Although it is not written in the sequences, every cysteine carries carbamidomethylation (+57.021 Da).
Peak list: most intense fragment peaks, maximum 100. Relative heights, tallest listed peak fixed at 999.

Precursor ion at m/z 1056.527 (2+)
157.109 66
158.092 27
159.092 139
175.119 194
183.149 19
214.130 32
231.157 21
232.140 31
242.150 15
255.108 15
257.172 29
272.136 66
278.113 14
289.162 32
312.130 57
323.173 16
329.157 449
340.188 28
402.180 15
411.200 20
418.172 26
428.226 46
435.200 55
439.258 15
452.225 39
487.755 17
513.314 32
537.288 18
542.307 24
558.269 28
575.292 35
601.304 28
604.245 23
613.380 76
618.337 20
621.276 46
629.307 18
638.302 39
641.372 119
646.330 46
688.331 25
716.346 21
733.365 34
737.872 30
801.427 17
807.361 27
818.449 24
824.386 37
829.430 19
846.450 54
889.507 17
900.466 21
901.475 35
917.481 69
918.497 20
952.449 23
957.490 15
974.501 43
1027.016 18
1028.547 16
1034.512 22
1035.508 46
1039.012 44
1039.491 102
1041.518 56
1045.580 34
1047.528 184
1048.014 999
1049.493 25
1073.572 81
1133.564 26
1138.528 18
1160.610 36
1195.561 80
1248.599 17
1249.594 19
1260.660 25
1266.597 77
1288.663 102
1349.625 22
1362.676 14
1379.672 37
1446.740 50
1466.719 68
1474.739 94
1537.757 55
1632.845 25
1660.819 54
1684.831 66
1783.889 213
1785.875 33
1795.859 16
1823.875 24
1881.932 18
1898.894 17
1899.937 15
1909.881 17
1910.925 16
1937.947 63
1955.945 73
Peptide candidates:
#1 RGDVFASLAGVSQWWYNR	99%
Formula: C97H138N28O26 | Backbone bonds with an ion: 17 of 17 | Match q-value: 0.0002 | Order taken from the database: none
Peaks accounted for: 1048.014 p-17^2, 329.157 b(3), 1783.889 y(15), 175.119 y(1), 1047.528 p-18^2, 159.092 imm(W), 1039.491 y(7), 1288.663 b(13), 1474.739 b(14), 1073.572 b(11), 1195.561 y(9), 1266.597 y(10), 1955.945 y(17), 917.481 b(9), 1466.719 y(12), 157.109 y(1)-18, 1684.831 y(14), 272.136 y(2)-17, 1937.947 b(17), 312.130 b(3)-17, 435.200 y(3)-17, 1537.757 y(13), 846.450 b(8), 1660.819 b(15), 1446.740 a(14), 428.226 b(4), 646.330 b(6), 621.276 y(4)-17, 974.501 b(10), 638.302 y(4), 452.225 y(3), 824.386 y(5), 1379.672 y(11), 1160.610 b(12), 575.292 b(5), 733.365 b(7), 1045.580 a(11), 289.162 y(2), 214.130 b(2), 737.872 b(14)^2, 558.269 b(5)-17, 158.092 y(1)-17, 807.361 y(5)-17, 1260.660 a(13), 1823.875 b(16), 818.449 a(8), 952.449 y(6), 716.346 b(7)-17, 900.466 b(9)-17, 411.200 b(4)-17, 618.337 a(6), 829.430 b(8)-17, 1249.594 y(10)-17, 537.288 b(11)^2, 629.307 b(6)-17, 1138.528 y(8), 1248.599 y(10)-18, 1898.894 y(16), 487.755 b(10)^2, 242.150 LAG internal, 957.490 b(10)-17, 402.180 SQW internal, 1362.676 y(11)-17, 278.113 YN internal

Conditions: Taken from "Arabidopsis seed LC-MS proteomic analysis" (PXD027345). Derived from Arabidopsis thaliana. Freeze-dried seeds extracted in Tris/sucrose/KCl/MgCl2 buffer with cycloheximide and chloramphenicol; chloroform/methanol precipitation; tryptic digest; Oasis HLB SPE cleanup; nanoAcquity 2-D UPLC coupled to Q Exactive HF. The sample: strain: Columbia-0; material: germinating seeds; genotype: wild type; extract: total protein, chloroform/methanol precipitation, tryptic digest. Proteins were digested with trypsin. Mass spectrometer Q Exactive HF, fragmentation HCD.